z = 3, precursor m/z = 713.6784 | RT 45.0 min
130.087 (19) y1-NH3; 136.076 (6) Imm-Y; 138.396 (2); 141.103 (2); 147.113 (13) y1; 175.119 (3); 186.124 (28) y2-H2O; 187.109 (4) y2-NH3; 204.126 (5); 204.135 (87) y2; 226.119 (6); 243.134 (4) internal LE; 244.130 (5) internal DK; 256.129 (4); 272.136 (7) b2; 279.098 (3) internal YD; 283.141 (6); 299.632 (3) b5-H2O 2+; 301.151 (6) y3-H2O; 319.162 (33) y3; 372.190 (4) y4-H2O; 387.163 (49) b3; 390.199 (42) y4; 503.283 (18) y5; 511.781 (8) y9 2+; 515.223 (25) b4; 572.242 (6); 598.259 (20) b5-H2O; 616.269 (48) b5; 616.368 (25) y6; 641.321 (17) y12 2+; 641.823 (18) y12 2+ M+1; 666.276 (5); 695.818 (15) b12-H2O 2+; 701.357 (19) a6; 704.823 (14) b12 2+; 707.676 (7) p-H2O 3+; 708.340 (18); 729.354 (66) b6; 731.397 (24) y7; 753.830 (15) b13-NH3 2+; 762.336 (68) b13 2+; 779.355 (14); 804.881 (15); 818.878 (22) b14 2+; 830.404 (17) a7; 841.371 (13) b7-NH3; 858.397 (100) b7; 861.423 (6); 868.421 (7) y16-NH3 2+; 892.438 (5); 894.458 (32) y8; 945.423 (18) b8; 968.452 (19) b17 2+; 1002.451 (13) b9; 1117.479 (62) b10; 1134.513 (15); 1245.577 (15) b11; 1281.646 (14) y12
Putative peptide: RDDQTLESGDKYDIIADGK (confidence 0.99)
PTMs: none
Bond coverage: 17 of 18
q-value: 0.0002
From protein: Titin (Ttn, A2ASS6)
Protein positions: 14375-14393
Protein's organism: Mus musculus
Order not shown by the fragments: R1-D2

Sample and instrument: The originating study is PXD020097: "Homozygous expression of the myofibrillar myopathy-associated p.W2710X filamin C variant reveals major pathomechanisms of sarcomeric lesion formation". Species sampled: Mus musculus. Experimental condition: material: soleus muscle fiber sarcoplasm, laser-microdissected; extract: tryptic digest. enzyme=trypsin. Note that the instrument was Q Exactive.